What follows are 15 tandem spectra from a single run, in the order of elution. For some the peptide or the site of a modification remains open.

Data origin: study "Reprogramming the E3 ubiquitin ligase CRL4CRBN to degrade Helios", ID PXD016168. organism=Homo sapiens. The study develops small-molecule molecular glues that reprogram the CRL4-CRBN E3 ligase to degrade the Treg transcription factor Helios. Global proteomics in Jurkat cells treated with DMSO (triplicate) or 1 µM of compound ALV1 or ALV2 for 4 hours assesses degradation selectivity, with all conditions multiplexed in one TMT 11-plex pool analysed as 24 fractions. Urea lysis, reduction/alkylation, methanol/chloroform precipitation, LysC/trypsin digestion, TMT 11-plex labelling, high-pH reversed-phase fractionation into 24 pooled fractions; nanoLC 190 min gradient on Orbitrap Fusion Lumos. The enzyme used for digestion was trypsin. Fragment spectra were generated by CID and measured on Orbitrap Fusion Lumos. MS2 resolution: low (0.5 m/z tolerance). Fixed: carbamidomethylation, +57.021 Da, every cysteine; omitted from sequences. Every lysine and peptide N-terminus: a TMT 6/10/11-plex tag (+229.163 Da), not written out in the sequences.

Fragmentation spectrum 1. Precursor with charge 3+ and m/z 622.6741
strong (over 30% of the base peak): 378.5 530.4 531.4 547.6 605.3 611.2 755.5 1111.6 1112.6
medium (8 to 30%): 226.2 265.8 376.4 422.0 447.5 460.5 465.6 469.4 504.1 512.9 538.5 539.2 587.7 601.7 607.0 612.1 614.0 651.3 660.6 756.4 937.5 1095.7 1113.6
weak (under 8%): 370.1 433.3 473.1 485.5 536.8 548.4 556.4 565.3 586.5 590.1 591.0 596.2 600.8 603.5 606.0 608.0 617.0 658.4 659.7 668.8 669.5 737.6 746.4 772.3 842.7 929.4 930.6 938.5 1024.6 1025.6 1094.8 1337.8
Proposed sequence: AM[Oxidation]STTSISSPQPGK (99%)
PTMs: oxidation on M2; Molecular formula: C73[13C]8H138N18[15N]2O27S; Intensity explained: 57%
Ions assigned:
ion	m/z
y_5++	378.5
y_3	530.4
b_9-H2O++	547.6
y_3 isotope	531.4
y_5	755.5
b_10++	605.3
b_9	1111.6
b_8-H2O++	504.1
y_6++	422.0
b_7-H2O++	460.5
y_3++	265.8
b_7	937.5
y_10-H2O++	607.0
y_7++	465.6
b_7++	469.4
b_8++ or y_8-H2O++	512.9
y_1	376.4
b_11++	668.8
y_8-NH3	1025.6
y_2	433.3
y_7	929.4
b_8	1024.6
y_4	658.4
b_7 isotope	938.5
y_9++	565.3
parent-H2O+++	617.0
y_7 isotope	930.6
y_6	842.7

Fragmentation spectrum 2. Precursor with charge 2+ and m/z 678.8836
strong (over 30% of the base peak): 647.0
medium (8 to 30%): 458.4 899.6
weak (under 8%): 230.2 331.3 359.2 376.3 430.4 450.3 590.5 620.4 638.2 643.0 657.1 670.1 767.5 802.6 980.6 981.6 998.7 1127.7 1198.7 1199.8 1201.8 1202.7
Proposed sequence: FNETLM[Oxidation]K (70%)
Ions assigned:
ion	m/z
y_1-NH3	359.2
parent-H2O++	670.1
y_1	376.3
b_3	620.4
b_6	981.6

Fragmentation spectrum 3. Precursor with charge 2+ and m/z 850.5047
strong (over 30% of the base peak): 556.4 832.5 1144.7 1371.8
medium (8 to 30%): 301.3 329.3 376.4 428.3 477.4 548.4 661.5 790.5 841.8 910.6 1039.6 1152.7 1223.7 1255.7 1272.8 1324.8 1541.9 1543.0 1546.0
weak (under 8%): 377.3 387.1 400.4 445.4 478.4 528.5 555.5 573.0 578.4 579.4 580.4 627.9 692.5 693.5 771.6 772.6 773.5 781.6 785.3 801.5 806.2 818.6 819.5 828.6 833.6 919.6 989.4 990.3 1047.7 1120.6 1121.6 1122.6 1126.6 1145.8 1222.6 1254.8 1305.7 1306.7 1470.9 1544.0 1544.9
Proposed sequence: VVQPQEEIATK (99%)
PTMs: only the fixed ones; Molecular formula: C70[13C]8H132N16[15N]2O23; Intensity explained: 72%
Ions assigned:
ion	m/z
y_8	1144.7
b_3	556.4
y_10	1371.8
b_2	428.3
parent-H2O++	841.8
y_9	1272.8
y_3	548.4
b_1	329.3
y_9-NH3	1255.7
y_2	477.4
b_9	1223.7
y_1	376.4
b_7	1039.6
y_4	661.5
y_5	790.5
b_8	1152.7
b_10	1324.8
b_6	910.6
a_1	301.3
y_6	919.6
a_3	528.5
y_8 isotope	1145.8
y_2 isotope	478.4
y_9-H2O	1254.8
y_5-NH3	773.5
y_5-H2O	772.6
y_8++	573.0
b_5	781.6
y_7	1047.7
y_1 isotope	377.3
a_2	400.4

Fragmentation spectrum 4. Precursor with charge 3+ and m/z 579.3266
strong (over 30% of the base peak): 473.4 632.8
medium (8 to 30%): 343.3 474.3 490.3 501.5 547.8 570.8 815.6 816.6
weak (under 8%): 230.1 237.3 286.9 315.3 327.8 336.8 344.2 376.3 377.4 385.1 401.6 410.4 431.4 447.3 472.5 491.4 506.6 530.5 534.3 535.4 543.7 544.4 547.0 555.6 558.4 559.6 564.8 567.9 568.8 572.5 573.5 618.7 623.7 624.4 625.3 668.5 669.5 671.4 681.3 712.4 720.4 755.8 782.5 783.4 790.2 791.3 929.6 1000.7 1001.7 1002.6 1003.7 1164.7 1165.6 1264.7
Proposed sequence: AELGSQEGYVPK (99%)
PTMs: only the fixed ones; Molecular formula: C72[13C]8H128N16[15N]2O24; Intensity explained: 53%
Ions assigned:
ion	m/z
b_10++	632.8
y_2	473.4
y_2 isotope	474.3
b_8++	501.5
b_6	815.6
b_5-H2O	669.5
b_8	1001.7
y_1	376.3
b_8 isotope	1002.6
y_2++	237.3
y_3++	286.9
y_3	572.5
b_9	1164.7
y_1 isotope	377.4

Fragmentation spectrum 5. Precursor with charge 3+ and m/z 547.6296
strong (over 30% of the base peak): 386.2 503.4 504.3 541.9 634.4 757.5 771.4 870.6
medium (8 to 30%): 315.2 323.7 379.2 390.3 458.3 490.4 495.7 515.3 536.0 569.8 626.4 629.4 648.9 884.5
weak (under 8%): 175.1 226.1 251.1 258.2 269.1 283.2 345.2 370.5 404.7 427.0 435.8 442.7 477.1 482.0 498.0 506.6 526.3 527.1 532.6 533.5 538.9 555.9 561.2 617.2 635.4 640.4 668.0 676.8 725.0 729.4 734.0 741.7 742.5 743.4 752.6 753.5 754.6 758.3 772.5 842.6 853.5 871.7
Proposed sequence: DIGNQLHMLTNR (99%)
PTMs: only the fixed ones; Molecular formula: C66[13C]4H118N21[15N]O21S; Intensity explained: 81%
Ions assigned:
ion	m/z
y_5	634.4
y_6	771.4
b_7++	504.3
b_6	870.6
parent-H2O+++	541.9
y_4	503.4
b_5	757.5
y_6++	386.2
b_8++	569.8
b_5++	379.2
b_2	458.3
b_9++	626.4
y_3	390.3
b_4	629.4
b_3	515.3
y_11++	648.9
y_7	884.5
b_7-H2O++ or b_7-NH3++	495.7
b_4++	315.2
b_1	345.2
b_11++	734.0
y_6 isotope	772.5
y_5 isotope	635.4
b_6 isotope	871.7
b_5 isotope	758.3
y_6-H2O	753.5
b_6-NH3	853.5
b_6++	435.8
y_1	175.1
y_6-H2O isotope	754.6

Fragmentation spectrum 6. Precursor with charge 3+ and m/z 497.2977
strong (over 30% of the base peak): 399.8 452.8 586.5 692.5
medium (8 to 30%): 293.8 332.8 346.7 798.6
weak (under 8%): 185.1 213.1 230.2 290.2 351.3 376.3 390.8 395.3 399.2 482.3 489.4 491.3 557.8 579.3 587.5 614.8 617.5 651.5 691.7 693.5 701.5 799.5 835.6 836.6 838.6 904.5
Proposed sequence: HDPLPDPLK (99%)
PTMs: only the fixed ones; Molecular formula: C63[13C]8H114N14[15N]2O18; Intensity explained: 90%
Ions assigned:
ion	m/z
y_5++	399.8
b_4	692.5
b_6++	452.8
y_3	586.5
y_3++	293.8
b_4++	346.7
y_5	798.6
b_6	904.5
b_4 isotope	693.5
y_1	376.3
y_4	701.5
b_3++	290.2
b_2	482.3
b_3	579.3
y_3 isotope	587.5
b_8++	557.8
y_2	489.4
b_5++	395.3
y_5 isotope	799.5

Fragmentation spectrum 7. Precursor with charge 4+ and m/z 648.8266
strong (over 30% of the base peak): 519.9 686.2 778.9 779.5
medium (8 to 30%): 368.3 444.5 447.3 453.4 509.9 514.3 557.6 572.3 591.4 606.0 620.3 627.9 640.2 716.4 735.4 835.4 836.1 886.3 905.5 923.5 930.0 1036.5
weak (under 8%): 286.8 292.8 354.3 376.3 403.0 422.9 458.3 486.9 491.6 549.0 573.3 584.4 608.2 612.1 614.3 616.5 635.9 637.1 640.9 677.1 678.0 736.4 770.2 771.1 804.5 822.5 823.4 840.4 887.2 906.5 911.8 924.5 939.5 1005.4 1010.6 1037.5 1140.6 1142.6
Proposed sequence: NNNYSTIWCNDHFIHAK (99%)
PTMs: only the fixed ones; Molecular formula: C110[13C]8H172N30[15N]2O32S; Intensity explained: 52%
Ions assigned:
ion	m/z
y_9++	686.2
y_10++	778.9
y_10+++	519.9
y_12++	886.3
b_3	572.3
y_8++	606.0
b_7	1036.5
b_6	923.5
b_6-H2O	905.5
y_11+++	557.6
y_13+++	620.3
b_4++	368.3
y_2	447.3
y_11++	835.4
b_4	735.4
y_12+++	591.4
b_15+++	716.4
b_7 isotope	1037.5
b_6 isotope	924.5
b_2	458.3
b_5	822.5
b_3 isotope	573.3
y_1	376.3
y_3	584.4
b_4 isotope	736.4
y_3++	292.8
y_5++	422.9
b_5 isotope	823.4
b_5-H2O	804.5

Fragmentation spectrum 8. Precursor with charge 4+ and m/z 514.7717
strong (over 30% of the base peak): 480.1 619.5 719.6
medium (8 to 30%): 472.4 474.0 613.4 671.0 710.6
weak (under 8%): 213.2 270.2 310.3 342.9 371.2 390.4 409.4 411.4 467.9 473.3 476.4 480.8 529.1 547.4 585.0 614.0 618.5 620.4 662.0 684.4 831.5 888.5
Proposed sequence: ELFPDGFSIHHAGMLR (99%)
PTMs: only the fixed ones; Molecular formula: C91[13C]4H143N24[15N]O24S; Intensity explained: 93%
Ions assigned:
ion	m/z
y_13+++	480.1
b_3	619.5
y_13++	719.6
b_2	472.4
y_13-H2O+++	474.0
y_12++	671.0
y_13-H2O++	710.6
y_11++	613.4
b_3 isotope	620.4
y_11+++	409.4
y_7++	411.4
y_10++	585.0
y_8++	467.9
b_5	831.5
b_6	888.5
b_2 isotope	473.3

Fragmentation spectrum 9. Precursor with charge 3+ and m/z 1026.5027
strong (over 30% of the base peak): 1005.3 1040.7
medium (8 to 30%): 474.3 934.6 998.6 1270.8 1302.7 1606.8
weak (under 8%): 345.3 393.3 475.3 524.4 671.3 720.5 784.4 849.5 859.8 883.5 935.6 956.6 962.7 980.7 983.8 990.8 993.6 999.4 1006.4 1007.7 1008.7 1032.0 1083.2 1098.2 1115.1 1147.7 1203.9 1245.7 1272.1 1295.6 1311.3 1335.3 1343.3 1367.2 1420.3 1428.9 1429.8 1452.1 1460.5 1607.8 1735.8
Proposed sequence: YMM[Oxidation]IVDPAISSSGPAGSYRPYDEGLR (70%); else YM[Oxidation]MIVDPAISSSGPAGSYRPYDEGLR (15%)
Ions assigned for the leading candidate:
ion	m/z
y_20++	1040.7
b_6	998.6
b_22++	1302.7
y_4	474.3
y_15-H2O	1606.8
b_6 isotope	999.4
b_23++	1367.2
y_21++	1098.2
y_7	849.5
y_22++	1147.7
b_6-H2O	980.7
b_1	393.3
b_2	524.4
y_4 isotope	475.3

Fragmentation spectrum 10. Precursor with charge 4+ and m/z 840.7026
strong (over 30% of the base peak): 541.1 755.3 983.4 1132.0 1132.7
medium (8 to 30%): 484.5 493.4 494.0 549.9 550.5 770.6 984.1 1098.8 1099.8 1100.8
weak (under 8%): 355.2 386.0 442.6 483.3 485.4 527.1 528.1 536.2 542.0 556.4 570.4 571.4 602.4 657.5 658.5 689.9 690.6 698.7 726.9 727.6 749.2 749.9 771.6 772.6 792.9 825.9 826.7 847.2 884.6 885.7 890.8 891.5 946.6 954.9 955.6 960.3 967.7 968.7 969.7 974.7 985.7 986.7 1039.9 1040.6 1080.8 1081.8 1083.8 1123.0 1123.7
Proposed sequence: LVNTLNTIPSLGQSPGPVVVSNNSSAHGSQR (90%)
PTMs: only the fixed ones; Molecular formula: C140[13C]4H240N43[15N]O48; Intensity explained: 32%
Ions assigned:
ion	m/z
y_23++	1132.0
y_20++	983.4
b_8	1098.8
b_7++	493.4
b_8++	549.9
b_5	770.6
y_18++	890.8
b_7	985.7
b_5 isotope	771.6
b_4	657.5
b_4 isotope	658.5

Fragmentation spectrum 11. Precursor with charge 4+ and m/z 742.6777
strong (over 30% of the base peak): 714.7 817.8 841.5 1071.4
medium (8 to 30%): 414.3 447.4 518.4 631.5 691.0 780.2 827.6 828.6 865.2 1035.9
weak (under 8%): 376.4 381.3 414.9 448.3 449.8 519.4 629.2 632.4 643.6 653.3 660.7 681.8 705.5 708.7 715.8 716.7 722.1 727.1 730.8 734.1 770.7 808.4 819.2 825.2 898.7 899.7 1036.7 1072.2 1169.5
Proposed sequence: EFHQAGKPIGLCCIAPVLAAK (99%)
PTMs: only the fixed ones; Molecular formula: C126[13C]12H226N31[15N]3O33S2; Intensity explained: 91%
Ions assigned:
ion	m/z
b_15+++	714.7
b_18+++	817.8
b_19+++	841.5
b_15++	1071.4
b_17+++	780.2
y_6	827.6
b_20+++ or y_20-NH3+++	865.2
y_3	518.4
b_14+++	691.0
y_2	447.4
y_4	631.5
y_6 isotope	828.6
b_14++	1035.9
y_6++	414.3
y_1	376.4
y_7	898.7
y_3 isotope	519.4
b_7++	629.2
y_4 isotope	632.4
y_2 isotope	448.3
y_13++	808.4

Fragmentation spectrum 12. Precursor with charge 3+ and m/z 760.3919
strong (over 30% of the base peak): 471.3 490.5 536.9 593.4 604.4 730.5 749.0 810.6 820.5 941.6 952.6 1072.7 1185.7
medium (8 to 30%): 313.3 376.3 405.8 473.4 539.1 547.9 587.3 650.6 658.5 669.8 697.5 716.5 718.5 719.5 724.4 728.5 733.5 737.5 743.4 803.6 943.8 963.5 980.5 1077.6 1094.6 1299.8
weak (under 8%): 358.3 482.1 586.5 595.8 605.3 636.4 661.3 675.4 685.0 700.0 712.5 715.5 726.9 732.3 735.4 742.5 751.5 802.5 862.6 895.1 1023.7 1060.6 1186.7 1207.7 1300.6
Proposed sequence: QPELLMMLNCSENNK (99%)
PTMs: only the fixed ones; Molecular formula: C90[13C]8H165N23[15N]2O30S3; Intensity explained: 74%
Ions assigned:
ion	m/z
b_10++	730.5
b_6	941.6
b_7++	536.9
b_8++	593.4
b_14++	952.6
y_3	604.4
b_6++	471.3
b_7	1072.7
y_5	820.5
y_2	490.5
b_5	810.6
b_8	1185.7
y_1	376.3
y_6	980.5
y_7	1094.6
y_4	733.5
y_7-NH3	1077.6
b_4	697.5
b_9++	650.6
b_9	1299.8
y_2-NH3	473.4
b_5++	405.8
y_7++	547.9
b_14-H2O++	943.8
y_6-NH3	963.5
y_9++	669.8
y_4-NH3	716.5
y_3-NH3	587.3
y_5-H2O	802.5
y_10++	735.4
y_3 isotope	605.3
y_4-H2O	715.5
b_9 isotope	1300.6
b_8 isotope	1186.7
y_3-H2O	586.5
y_8	1207.7

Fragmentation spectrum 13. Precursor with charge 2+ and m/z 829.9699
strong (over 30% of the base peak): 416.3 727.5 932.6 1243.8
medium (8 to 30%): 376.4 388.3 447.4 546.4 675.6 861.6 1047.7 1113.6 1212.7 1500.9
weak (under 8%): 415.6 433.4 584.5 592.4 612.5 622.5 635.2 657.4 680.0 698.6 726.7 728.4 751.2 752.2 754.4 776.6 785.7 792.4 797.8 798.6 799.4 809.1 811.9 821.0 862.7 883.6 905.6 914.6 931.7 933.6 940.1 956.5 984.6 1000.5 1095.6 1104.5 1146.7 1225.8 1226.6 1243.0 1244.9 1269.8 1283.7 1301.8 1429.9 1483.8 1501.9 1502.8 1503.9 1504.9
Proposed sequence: WPVDAWEVAK (99%)
PTMs: only the fixed ones; Molecular formula: C74[13C]8H121N15[15N]2O19; Intensity explained: 80%
Ions assigned:
ion	m/z
y_9	1243.8
y_6	932.6
b_4	727.5
b_1	416.3
y_3	546.4
b_7	1113.6
y_7	1047.7
y_2	447.4
a_1	388.3
y_1	376.4
y_5	861.6
y_4	675.6
b_8	1212.7
b_9	1283.7
y_9 isotope	1244.9
b_5	798.6
b_6	984.6
b_3	612.5
parent-H2O++	821.0
y_8	1146.7
y_6 isotope	933.6
y_9-H2O	1225.8
b_4 isotope	728.4
y_9++	622.5
y_5 isotope	862.7
b_5 isotope	799.4

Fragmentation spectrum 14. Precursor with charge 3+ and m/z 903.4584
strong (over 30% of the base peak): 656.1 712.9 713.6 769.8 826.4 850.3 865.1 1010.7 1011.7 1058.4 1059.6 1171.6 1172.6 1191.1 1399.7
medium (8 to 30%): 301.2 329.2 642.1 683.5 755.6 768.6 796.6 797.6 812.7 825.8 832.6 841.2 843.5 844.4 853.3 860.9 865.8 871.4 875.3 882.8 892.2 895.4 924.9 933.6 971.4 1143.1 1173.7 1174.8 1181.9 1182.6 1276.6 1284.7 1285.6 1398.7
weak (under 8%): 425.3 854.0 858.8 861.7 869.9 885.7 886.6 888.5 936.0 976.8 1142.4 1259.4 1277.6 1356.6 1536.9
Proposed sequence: VPSGLIVDYHNLLSQCEESYR (99%)
PTMs: only the fixed ones; Molecular formula: C116[13C]4H187N30[15N]O38S; Intensity explained: 61%
Ions assigned:
ion	m/z
b_12++	769.8
b_8	1010.7
y_8	1058.4
y_13++	850.3
y_20++	1191.1
b_13++	826.4
y_9	1171.6
b_10++	656.1
b_8 isotope	1011.7
b_11++	712.9
y_8 isotope	1059.6
y_9 isotope	1172.6
y_11	1398.7
y_6	843.5
y_5 or b_5	683.5
y_10	1284.7
y_12++ or a_6	768.6
b_6	796.6
b_14-H2O++ or b_14-NH3++	860.9
b_1	329.2
b_15-H2O++	924.9
b_7	895.4
b_6 isotope	797.6
y_7	971.4
y_6 isotope	844.4
b_15++	933.6
a_1	301.2
y_3	425.3
y_19++	1142.4
b_14++	869.9

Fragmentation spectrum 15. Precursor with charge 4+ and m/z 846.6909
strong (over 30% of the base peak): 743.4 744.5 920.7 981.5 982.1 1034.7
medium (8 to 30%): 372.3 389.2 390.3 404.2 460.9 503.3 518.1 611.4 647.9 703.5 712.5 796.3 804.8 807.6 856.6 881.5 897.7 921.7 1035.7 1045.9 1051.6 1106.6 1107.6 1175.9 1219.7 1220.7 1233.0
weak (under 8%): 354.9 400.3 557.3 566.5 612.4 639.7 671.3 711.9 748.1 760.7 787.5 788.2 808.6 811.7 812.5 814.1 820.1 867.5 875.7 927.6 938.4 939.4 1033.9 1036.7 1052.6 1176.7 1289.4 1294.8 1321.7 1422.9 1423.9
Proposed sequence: AVPNPVINPYQPAPPSGYFM[Oxidation]AAIPQTQNR (90%)
PTMs: oxidation on M20; Molecular formula: C151[13C]4H236N39[15N]O43S; Intensity explained: 55%
Ions assigned:
ion	m/z
y_6	743.4
b_8	1034.7
b_7	920.7
y_6 isotope	744.5
y_18++	981.5
b_8 isotope	1035.7
b_7 isotope	921.7
y_16++	897.7
y_21++	1175.9
b_6	807.6
b_7++	460.9
b_4	611.4
y_22++	1233.0
y_7	856.6
y_19++	1045.9
b_10++	647.9
a_2 or y_6++	372.3
y_8	927.6
b_6 isotope	808.6
b_10	1294.8
b_11	1422.9
b_11 isotope	1423.9
b_4 isotope	612.4
b_2	400.3
y_23++	1289.4